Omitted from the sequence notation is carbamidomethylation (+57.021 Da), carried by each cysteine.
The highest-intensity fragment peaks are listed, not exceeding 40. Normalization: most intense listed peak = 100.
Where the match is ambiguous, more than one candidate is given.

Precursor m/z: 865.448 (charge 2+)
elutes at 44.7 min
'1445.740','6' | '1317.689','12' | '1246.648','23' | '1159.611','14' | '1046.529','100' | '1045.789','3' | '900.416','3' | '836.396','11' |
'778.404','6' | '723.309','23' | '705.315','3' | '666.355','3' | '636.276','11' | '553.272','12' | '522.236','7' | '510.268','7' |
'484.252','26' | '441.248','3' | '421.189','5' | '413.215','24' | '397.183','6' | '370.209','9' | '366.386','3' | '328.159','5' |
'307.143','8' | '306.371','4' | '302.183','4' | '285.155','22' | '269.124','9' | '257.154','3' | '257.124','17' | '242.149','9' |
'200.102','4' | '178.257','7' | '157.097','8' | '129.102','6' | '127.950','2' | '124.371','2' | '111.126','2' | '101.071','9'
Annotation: y2 +CK (307.14) | y3 +N (421.19) | y4 +T (522.24) | y5 +N (636.28) | y6 +S (723.31) | y7 +L (836.40) | y9 +PL (1046.53) | y10 +L (1159.61) | y11 +S (1246.65) | y12 +A (1317.69) | y13 +Q (1445.74) | b1 +(carb)-L (157.10) | b2 +Q (285.16) | b3 +Q (413.22) | b4 +A (484.25) | y14-H2O^2 (778.40) | b5-H2O (553.27) | b6-H2O (666.36) | a1 (129.10) | internal QA (200.10) | internal QQ (257.12) | imm Q (101.07)
Peptide: (carb)-LQQASLPLLSNTNCK [85%]
Modifications: carbamylation on the N-terminus
Elemental formula: C72H124N22O25S
Cleavages seen: 12 of 14
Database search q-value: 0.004
Measured neutral mass: 1728.881 Da
Stretches of unproven order: P7-L8, C14-K15

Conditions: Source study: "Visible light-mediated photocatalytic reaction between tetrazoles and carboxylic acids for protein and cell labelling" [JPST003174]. The sample: material: chymotrypsinogen protein. Protease for the digest: trypsin. Fragmentation was carried out by HCD.